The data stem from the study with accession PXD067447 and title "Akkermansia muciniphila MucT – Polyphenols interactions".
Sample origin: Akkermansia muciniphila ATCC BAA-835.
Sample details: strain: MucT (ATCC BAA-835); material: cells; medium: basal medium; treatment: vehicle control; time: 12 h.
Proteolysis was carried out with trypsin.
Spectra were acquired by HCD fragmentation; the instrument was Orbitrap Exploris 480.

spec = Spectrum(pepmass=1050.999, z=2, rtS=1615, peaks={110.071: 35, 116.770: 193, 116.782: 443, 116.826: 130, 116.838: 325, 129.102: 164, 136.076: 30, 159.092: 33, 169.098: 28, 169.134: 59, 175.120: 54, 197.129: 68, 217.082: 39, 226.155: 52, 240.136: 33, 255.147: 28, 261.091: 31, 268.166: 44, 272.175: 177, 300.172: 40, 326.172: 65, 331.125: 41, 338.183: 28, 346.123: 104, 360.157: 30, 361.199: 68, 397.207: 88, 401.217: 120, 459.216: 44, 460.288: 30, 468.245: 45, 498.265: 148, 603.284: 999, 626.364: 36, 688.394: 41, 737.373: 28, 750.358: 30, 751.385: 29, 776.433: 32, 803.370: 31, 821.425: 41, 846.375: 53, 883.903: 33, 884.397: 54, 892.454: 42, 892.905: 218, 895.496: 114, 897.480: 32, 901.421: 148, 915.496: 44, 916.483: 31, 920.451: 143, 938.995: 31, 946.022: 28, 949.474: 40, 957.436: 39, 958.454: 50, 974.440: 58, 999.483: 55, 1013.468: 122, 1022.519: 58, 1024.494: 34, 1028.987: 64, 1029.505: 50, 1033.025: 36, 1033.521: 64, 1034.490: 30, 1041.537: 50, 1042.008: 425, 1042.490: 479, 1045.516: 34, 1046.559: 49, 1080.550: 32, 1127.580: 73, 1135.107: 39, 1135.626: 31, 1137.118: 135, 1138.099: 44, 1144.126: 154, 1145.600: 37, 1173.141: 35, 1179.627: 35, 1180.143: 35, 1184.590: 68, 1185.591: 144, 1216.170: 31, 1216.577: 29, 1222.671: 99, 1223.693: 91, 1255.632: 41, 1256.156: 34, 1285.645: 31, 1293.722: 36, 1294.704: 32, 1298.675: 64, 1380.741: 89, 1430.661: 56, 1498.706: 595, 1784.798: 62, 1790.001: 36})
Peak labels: 159.092 -> immonium W; 169.098 -> internal PA; 272.175 -> a2; 300.172 -> b2; 603.284 -> y6; 846.375 -> y9; 892.905 -> y17-NH3^2; 901.421 -> y17^2; 920.451 -> b16^2; 974.440 -> y10; 1013.468 -> b18^2; 1042.008 -> prec-H2O^2; 1042.490 -> prec-NH3^2; 1127.580 -> b9; 1255.632 -> b10; 1430.661 -> y14-NH3; 1498.706 -> b13; 1784.798 -> y17-NH3
Proposed sequence: WLPAWSTREQGADGQRGEG
Assignment confidence: 0.90
Runners-up: none in contention
Formula: C90H133N29O30 | Intensity explained: 42% | Source protein: TraB/GumN family protein (Amuc_1419, B2UKW9) | Location: 316-334 | Species: Akkermansia muciniphila